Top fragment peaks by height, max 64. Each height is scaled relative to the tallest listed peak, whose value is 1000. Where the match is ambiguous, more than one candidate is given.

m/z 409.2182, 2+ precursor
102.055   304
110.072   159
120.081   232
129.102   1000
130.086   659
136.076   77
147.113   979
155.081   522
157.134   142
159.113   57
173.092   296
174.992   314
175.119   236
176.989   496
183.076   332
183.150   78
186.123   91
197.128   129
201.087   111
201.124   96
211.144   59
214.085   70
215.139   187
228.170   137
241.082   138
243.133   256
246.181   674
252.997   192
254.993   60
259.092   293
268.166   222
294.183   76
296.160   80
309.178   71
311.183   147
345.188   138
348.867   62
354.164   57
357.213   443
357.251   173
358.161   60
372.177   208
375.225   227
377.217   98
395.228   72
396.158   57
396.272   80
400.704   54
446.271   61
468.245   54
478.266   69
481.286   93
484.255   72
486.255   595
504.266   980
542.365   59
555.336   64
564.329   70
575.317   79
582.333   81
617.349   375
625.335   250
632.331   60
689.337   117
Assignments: 102.055 [a1], 129.102 [y1-H2O], 130.086 [y1-NH3], 147.113 [y1], 173.092 [a2], 183.076 [b2-H2O], 201.087 [b2], 215.139 [int IE-CO], 228.170 [y2-H2O], 241.082 [int EE-H2O], 243.133 [int IE], 246.181 [y2], 259.092 [int EE], 296.160 [b3-H2O], 309.178 [y5 2+], 354.164 [int IEE-H2O], 357.213 [y3-H2O], 358.161 [int EEV], 372.177 [int IEE], 375.225 [y3], 400.704 [parent-NH3 2+], 486.255 [y4-H2O], 504.266 [y4], 617.349 [y5]
Best match: EAIEEVK (secure, 99%)
Modified residues: none
Formula: C35H60N8O14
Precursor mass error: -1.3 ppm
Cleavages seen: 5 of 6
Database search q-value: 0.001
Precursor neutral mass: 816.422 Da

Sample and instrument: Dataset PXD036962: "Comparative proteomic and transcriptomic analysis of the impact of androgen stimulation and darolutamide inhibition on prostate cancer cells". The sample material stems from Homo sapiens. Experimental condition: strain: VCaP; material: prostate cancer cell line. The digestion used trypsin. The spectra come from Q Exactive Plus, and fragmentation was by HCD.